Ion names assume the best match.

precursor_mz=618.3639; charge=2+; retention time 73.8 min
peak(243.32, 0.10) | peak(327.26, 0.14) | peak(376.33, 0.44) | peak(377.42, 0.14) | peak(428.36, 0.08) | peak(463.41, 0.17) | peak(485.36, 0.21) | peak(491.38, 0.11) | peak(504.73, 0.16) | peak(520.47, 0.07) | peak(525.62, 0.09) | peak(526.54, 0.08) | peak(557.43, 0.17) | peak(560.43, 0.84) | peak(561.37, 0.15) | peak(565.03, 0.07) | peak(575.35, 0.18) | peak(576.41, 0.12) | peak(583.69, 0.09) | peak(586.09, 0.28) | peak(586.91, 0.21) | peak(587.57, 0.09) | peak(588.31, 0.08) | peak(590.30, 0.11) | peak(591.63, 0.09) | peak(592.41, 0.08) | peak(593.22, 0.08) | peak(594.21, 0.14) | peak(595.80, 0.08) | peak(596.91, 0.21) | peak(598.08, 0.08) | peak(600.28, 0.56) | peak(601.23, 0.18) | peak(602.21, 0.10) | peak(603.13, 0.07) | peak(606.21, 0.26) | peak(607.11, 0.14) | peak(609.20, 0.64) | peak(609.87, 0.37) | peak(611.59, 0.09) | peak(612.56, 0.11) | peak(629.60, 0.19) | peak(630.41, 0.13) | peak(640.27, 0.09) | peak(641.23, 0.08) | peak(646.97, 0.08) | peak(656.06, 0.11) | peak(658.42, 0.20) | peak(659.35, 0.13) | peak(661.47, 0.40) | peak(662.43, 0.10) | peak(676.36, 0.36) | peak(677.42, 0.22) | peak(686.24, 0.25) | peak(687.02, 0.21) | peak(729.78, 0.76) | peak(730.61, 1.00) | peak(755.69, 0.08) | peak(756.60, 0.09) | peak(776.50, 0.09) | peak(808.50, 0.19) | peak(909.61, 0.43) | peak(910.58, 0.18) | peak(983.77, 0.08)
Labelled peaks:
b3	327.26
y1	376.33
y1 iso1	377.42
b4	428.36
y2	463.41
b5-H2O	557.43
y3	560.43
y3 iso1	561.37
b5	575.35
precursor-H2O++	609.20
b6-H2O	658.42
y4	661.47
y4 iso1	662.43
b6	676.36
y5	808.50
y6	909.61
y6 iso1	910.58
Putative IDs:
1) NLVTFTPSK[+229.1629] | confident, 99%
Modifications: a TMT 6/10/11-plex tag on K9
Calculated monoisotopic mass: 1234.7124 Da
Error: +0.7 ppm
Backbone bonds with an ion: 6 of 8
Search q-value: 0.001
Protein match: Dedicator of cytokinesis protein 5 (DOCK5, Q9H7D0)
Protein's organism: Homo sapiens

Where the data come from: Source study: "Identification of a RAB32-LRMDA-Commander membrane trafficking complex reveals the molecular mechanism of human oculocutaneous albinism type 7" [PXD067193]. The biological source of the sample is Homo sapiens. Sample conditions: material: GFP-trap pulldown from cultured cells; treatment: GFP-trap pull-down; method: TMT 10plex, high-pH fractionated, SPS-MS3, Proteome Discoverer result file. The protease here was trypsin. Fragment ions were generated by CID. The fragment scans are low resolution (about ±0.5 m/z).